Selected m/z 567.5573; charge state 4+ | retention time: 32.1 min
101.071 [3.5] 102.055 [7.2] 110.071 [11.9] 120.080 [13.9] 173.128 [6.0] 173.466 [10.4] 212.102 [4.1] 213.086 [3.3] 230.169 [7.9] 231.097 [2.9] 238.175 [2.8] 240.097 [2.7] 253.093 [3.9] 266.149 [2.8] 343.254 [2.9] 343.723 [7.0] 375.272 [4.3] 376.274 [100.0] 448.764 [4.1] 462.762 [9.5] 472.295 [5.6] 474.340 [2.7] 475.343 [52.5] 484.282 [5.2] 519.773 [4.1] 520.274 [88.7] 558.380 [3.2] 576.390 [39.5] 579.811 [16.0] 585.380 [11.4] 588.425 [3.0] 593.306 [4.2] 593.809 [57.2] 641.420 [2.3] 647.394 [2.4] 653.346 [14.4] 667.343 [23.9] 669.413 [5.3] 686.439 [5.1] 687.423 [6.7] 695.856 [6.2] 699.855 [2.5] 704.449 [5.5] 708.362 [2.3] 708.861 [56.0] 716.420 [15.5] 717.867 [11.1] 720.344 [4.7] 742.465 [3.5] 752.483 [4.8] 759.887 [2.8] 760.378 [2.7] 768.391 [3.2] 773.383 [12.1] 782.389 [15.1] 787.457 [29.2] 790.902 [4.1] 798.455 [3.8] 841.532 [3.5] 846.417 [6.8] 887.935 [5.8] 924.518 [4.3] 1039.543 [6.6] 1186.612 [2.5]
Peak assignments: 376.274 y1 | 475.343 y2 | 238.175 y2(2+) | 576.390 y3 | 704.449 y4 | 343.254 b1 | 472.295 b2 | 585.380 b3 | 716.420 b4 | 787.457 b5 | 924.518 b6 | 462.762 b6(2+) | 1039.543 b7 | 520.274 b7(2+) | 1186.612 b8 | 593.809 b8(2+) | 667.343 b9(2+) | 717.867 b10(2+) | 782.389 b11(2+) | 846.417 b12(2+) | 558.380 y3-H2O | 686.439 y4-H2O | 687.423 y4-NH3 | 343.723 y4-H2O(2+) | 708.861 b10-H2O(2+) | 773.383 b11-H2O(2+) | 887.935 b13-H2O(2+) | 213.086 int TE-H2O | 231.097 int TE | 253.093 int HD | 101.071 imm Q | 102.055 imm E | 110.071 imm H | 120.080 imm F | 230.169 intact tag
Potential peptides: {"[TMT6plex]-IELMAHDFFTEQTVK[TMT6plex]": "99%"}
Formula: C98[13C]8H165N21[15N]2O29S
Calculated mass: 2266.2073 Da
Precursor mass error: -3.2 ppm
Intensity explained: 82%
Bonds covered: 14 of 14
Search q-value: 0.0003
From protein: O-methyltransferase C-terminal domain-containing protein (CTHT_0014040, G0S1L6)
Location: 387-401
Precursor neutral mass: 2266.200 Da
Residues the ladder does not order: none

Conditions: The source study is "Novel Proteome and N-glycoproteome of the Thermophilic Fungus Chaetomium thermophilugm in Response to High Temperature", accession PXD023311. The sample material stems from Thermochaetoides thermophila. Recorded for this sample: strain: CGMCC 3.17990; material: mycelium; medium: CCM medium; time: 3 days growth; temperature: 30, 50 and 55 °C mixed in one TMT set; fraction: 4. The proteins underwent trypsin digestion. Setup: Q Exactive Plus, HCD.